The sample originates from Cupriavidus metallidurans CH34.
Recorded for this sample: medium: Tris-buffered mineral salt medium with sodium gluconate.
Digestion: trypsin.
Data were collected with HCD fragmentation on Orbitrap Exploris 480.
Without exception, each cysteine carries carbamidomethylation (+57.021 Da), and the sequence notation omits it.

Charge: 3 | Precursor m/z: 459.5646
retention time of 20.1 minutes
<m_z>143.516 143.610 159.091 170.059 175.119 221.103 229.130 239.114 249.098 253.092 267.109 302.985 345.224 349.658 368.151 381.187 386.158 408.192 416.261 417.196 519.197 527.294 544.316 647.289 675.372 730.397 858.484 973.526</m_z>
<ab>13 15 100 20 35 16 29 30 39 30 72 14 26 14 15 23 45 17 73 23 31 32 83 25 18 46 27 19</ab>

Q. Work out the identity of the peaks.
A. 159.091 imm(W); 175.119 y1; 229.130 y2-17; 239.114 a2; 249.098 b2-18; 253.092 internal HD; 267.109 b2; 345.224 y3; 381.187 internal HDK; 386.158 b3-18; 416.261 y4; 417.196 b6^2; 519.197 b4; 527.294 y5-17; 544.316 y5; 647.289 b5; 730.397 y6; 858.484 y7; 973.526 y8

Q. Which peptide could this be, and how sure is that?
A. HEHDKWQAVAR
Reliability: 0.99

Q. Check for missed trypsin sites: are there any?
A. Yes: after K5 (1 in all).